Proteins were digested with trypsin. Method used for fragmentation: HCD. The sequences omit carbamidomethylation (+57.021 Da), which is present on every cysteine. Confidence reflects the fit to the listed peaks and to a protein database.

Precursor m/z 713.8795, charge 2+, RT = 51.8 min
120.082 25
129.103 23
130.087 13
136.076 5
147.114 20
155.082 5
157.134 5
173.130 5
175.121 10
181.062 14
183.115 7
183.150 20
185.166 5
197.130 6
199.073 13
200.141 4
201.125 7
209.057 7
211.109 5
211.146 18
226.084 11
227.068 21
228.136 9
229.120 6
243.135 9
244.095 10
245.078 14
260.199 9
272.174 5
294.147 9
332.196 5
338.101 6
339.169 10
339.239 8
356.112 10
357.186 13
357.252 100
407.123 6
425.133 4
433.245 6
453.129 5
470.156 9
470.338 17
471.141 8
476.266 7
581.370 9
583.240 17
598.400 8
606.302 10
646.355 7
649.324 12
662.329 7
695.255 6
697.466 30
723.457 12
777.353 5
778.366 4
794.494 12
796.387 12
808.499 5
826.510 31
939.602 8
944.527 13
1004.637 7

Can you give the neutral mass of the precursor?
1425.744 Da, the result of (m/z minus 1.00728) times 2.

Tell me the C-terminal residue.
Lysine, i.e. K.

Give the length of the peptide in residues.
The peptide has 12 residues.

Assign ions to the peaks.
* 147.114 = y1 +K
* 260.199 = y2 +L
* 357.252 = y3 +P
* 470.338 = y4 +I
* 598.400 = y5 +Q
* 697.466 = y6 +V
* 826.510 = y7 +E
* 939.602 = y8 +L
* 245.078 = b2 +ED
* 129.103 = y1-H2O
* 130.087 = y1-NH3
* 339.239 = y3-H2O
* 581.370 = y5-NH3
* 808.499 = y7-H2O
* 227.068 = b2-H2O
* 356.112 = b3-H2O
* 470.156 = b4-H2O
* 471.141 = b4-NH3
* 583.240 = b5-H2O
* 183.150 = int. IP-CO
* 200.141 = int. NL-CO
* 201.125 = int. EV-CO
* 211.109 = int. EV-H2O
* 211.146 = int. IP
* 226.084 = int. EN-H2O
* 228.136 = int. NL
* 229.120 = int. EV
* 243.135 = int. LE
* 244.095 = int. EN

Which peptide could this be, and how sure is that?
1. EDENLEVQIPLK (prob. 99%)

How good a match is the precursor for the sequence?
The error is +6.5 ppm, given a calculated m/z of 713.8748.

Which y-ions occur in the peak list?
y1, y2, y3, y4, y5, y6, y7 and y8.

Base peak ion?
It is y3 at m/z 357.252: the last 3 residues (PLK), charge 1+.

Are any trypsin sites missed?
Missed sites: 0.